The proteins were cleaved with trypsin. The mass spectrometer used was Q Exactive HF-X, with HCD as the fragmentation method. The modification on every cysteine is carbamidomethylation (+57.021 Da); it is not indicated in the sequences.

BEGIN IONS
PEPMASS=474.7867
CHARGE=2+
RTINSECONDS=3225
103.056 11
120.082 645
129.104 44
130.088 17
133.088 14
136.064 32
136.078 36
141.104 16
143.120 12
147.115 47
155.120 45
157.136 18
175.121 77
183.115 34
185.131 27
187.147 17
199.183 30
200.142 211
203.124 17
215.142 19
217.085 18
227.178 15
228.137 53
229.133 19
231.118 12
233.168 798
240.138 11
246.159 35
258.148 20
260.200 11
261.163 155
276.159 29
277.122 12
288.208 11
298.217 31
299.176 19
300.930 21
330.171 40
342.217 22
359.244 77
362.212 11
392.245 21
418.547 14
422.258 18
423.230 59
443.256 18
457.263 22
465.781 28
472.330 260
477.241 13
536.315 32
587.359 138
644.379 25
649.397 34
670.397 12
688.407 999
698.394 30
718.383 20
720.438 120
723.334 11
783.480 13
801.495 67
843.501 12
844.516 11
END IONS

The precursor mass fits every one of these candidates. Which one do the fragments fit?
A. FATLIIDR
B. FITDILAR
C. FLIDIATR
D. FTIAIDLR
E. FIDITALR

Pick B, FITDILAR. Matches among the b and y ions: 2 for A, 10 for B, 4 for C, 5 for D and 6 for E.

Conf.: 99%
Peaks accounted for: 120.082 -> F immonium; 157.136 -> int. LA-CO; 175.121 -> y1; 185.131 -> int. LA; 187.147 -> int. IT-CO; 199.183 -> int. IL-CO; 215.142 -> int. IT; 217.085 -> int. TD; 227.178 -> int. IL; 229.133 -> y2-NH3; 233.168 -> a2; 246.159 -> y2; 261.163 -> b2; 298.217 -> int. ILA; 330.171 -> int. ITD; 342.217 -> y3-NH3; 359.244 -> y3; 362.212 -> b3; 392.245 -> y7-H2O++; 443.256 -> int. ITDI; 465.781 -> precursor-H2O++; 472.330 -> y4; 477.241 -> b4; 587.359 -> y5; 670.397 -> y6-H2O; 688.407 -> y6; 783.480 -> y7-H2O; 801.495 -> y7